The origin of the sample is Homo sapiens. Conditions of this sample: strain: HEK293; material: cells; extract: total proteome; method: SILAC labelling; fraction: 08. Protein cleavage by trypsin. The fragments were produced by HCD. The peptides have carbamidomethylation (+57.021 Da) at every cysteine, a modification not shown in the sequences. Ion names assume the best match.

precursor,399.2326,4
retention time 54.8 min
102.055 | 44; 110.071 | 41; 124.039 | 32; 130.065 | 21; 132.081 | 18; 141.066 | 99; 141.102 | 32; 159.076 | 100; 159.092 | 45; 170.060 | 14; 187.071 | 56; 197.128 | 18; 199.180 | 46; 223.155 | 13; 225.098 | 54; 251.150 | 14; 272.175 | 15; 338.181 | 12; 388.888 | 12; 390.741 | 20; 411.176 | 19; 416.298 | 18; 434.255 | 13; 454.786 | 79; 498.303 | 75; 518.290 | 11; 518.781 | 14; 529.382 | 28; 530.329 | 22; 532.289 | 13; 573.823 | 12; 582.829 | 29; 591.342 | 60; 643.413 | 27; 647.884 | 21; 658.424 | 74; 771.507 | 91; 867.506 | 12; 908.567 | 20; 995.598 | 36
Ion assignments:
| m/z | ion |
|---|---|
| 416.298 | y_3 |
| 529.382 | y_4 |
| 658.424 | y_5 |
| 771.507 | y_6 |
| 908.567 | y_7 |
| 454.786 | y_7++ |
| 995.598 | y_8 |
| 498.303 | y_8++ |
| 591.342 | y_9++ |
| 647.884 | y_10++ |
| 187.071 | b_2 |
| 582.829 | y_9-NH3++ |
| 159.076 | a_2 |
| 223.155 | HL-CO internal |
| 225.098 | SH internal |
| 251.150 | HL internal |
| 338.181 | SHL internal |
| 411.176 | WSH internal |
| 102.055 | imm(E) |
| 110.071 | imm(H) |
| 159.092 | imm(W) |
Leading candidate: GEILWSHLELLRK
Estimated confidence: 99%
Elemental formula: C74H120N20O19
Calculated monoisotopic mass: 1592.9039 Da
Precursor mass error: -1.6 ppm
Share of listed intensity explained: 67%
Protein: GA-binding protein alpha chain (GABPA, Q06546)